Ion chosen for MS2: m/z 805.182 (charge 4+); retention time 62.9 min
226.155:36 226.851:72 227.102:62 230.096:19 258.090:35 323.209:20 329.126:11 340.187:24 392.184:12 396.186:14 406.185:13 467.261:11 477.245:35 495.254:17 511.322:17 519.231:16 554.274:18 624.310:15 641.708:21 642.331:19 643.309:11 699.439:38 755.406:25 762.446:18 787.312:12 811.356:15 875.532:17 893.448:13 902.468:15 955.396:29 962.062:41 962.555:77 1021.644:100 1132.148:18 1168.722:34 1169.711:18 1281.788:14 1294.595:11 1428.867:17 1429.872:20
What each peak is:
- 699.439: y(6)
- 1021.644: y(9) +PPK
- 511.322: y(9)(2+)
- 1168.722: y(10) +F
- 1281.788: y(11) +I
- 1428.867: y(12) +F
- 962.062: y(18)(2+)
- 641.708: y(18)(3+)
- 787.312: b(7)
- 955.396: b(9) +PA
- 1294.595: b(12) +PEL
- 323.209: internal PPK
- 329.126: internal C[Carbamidomethyl]PA
- 340.187: internal PEL
- 396.186: internal PGGPS
- 495.254: internal PGGPSV
- 554.274: internal PKC[Carbamidomethyl]PA
- 1429.872: y(12) M+1
Proposed peptide: GSPC[Carbamidomethyl]PKC[Carbamidomethyl]PAPELPGGPSVFIFPPKPKDVLK selected as M+1
Estimated confidence: 90%
Next best: none
PTMs: carbamidomethylation on C4 and carbamidomethylation on C7; Calculated mass: 3215.6875 Da; Order not fixed by the main ion series: G1-C7, P8-A9, P10-L12, P13-V18, P22-K24, P25-K30

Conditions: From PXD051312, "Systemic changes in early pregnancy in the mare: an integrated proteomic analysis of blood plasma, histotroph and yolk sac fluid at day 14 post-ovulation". Sample: Equus caballus. Experimental condition: health: non-pregnant; time: day 14 post-ovulation. For digestion, trypsin was used. How were the ions fragmented? By HCD.